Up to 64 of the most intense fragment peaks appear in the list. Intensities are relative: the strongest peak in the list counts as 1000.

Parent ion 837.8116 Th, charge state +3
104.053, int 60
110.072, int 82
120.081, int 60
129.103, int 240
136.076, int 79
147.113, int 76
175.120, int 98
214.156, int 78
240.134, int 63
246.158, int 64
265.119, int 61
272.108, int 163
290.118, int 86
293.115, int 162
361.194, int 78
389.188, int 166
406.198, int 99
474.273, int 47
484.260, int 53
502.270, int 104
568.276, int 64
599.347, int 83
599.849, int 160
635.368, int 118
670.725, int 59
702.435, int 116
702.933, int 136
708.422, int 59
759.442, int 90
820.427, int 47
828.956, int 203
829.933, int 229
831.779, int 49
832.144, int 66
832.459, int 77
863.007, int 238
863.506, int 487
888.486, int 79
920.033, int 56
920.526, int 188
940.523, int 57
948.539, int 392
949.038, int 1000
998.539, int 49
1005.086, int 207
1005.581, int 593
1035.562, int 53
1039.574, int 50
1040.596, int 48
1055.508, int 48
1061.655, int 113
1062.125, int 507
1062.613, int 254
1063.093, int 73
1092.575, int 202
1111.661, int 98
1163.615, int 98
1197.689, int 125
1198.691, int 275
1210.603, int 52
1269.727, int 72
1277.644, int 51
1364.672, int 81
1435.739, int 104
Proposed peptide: GTMVLLGNPSHPSLRPILVGQ[Deamidated]PAR (confidence 30%) / GTMVLLGN[Deamidated]PSHPSLRPILVGQPAR (confidence 5%) / something unlisted (confidence 65%)
The peaks do not settle the modification site.
What each peak is for the first candidate: 104.05 (immonium M), 110.07 (immonium H), 175.12 (y1), 246.16 (y2), 272.11 (b3-H2O), 290.12 (b3), 361.19 (a4), 389.19 (b4), 484.26 (b5-H2O), 502.27 (b5), 702.93 (y13^2), 832.14 (precursor-NH3^3), 863.51 (y16^2), 920.53 (y17^2), 940.52 (y18-NH3^2), 949.04 (y18^2), 1005.58 (y19^2), 1062.13 (y20^2), 1111.66 (y21^2)

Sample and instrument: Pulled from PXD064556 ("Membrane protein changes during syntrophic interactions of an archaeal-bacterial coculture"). The study covers Nitratidesulfovibrio vulgaris str. Hildenborough and Methanococcus maripaludis S2. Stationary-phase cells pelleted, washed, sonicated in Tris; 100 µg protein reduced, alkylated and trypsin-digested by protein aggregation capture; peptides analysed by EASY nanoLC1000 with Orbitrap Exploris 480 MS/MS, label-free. Conditions of this sample: material: whole cells; medium: CCMA medium, anaerobic, 37 °C; time: stationary phase. Protein cleavage by trypsin. Fragmentation: HCD; instrument: Orbitrap Exploris 480.